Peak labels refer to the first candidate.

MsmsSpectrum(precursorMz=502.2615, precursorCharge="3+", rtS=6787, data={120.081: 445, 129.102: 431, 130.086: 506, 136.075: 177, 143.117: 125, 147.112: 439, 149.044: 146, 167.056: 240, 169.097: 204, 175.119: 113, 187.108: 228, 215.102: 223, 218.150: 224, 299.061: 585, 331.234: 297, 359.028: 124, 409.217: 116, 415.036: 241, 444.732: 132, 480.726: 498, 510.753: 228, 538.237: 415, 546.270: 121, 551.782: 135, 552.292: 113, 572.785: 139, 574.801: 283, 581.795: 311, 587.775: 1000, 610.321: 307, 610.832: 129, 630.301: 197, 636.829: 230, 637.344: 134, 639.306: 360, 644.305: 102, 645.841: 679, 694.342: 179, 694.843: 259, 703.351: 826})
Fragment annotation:
y1 +K 147.112
y2 +A 218.150
y3 +L 331.234
y11^2 574.801
y12^2 +A 610.321
y13^2 +A 645.841
y14^2 +D 703.351
b2 +VD 215.102
y1-18 129.102
y1-17 130.086
y13-18^2 636.829
y14-18^2 694.342
y14-17^2 694.843
a2 187.108
int. AP 169.097
Plausible peptides:
1. VDAAPAIQAALDLAK with a calcium ion in place of two protons (+37.947 Da) (unlocalised) (probable)
Source protein: Uncharacterized protein (BATR1942_03655, A0ABM5LV06) | Observed mass: 1503.763 Da

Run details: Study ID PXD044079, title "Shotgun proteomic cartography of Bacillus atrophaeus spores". Organism of origin: Bacillus atrophaeus ATCC 9372. The sample: strain: ATCC 9372; material: spores; extract: SDS-PAGE single band, trypsin digest. The digest was prepared with trypsin. Run on Q Exactive HF.